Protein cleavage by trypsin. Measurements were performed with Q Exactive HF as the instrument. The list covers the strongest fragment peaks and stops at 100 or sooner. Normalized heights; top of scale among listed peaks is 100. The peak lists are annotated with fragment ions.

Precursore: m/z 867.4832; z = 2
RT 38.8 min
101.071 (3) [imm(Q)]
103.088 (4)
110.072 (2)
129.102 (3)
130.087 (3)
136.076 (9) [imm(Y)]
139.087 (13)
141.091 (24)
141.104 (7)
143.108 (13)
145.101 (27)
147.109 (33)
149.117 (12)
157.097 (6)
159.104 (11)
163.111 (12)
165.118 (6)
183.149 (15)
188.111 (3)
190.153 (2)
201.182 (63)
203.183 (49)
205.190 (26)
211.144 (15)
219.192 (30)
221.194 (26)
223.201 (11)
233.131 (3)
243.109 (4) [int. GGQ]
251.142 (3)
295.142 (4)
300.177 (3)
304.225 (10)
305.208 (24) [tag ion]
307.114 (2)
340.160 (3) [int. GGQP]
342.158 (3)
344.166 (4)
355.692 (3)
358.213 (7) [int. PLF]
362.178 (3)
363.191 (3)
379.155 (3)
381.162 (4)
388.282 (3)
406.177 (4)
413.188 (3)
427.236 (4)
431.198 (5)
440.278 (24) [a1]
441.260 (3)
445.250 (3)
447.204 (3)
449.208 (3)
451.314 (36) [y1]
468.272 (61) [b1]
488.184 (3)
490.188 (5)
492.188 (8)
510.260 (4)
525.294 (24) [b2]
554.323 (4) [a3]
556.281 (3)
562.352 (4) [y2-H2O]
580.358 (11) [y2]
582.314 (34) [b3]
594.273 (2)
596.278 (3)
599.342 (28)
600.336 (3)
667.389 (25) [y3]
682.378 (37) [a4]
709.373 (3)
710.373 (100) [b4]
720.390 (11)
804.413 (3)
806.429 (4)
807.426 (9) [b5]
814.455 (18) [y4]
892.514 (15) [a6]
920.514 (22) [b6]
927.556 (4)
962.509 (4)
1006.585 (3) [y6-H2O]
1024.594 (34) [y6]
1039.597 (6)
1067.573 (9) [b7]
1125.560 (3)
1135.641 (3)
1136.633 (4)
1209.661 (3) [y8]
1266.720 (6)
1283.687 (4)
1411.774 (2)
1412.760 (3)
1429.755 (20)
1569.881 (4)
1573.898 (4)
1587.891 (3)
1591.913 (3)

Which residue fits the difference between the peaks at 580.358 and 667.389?
It works out to 87.031, which fits serine (S) (residue mass 87.032).

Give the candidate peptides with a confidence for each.
[+304.2054]-YGGQPLFSEK[+304.2054] [0.99]

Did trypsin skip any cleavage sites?
Missed sites: 0.

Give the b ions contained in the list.
b1, b2, b3, b4, b5, b6 and b7.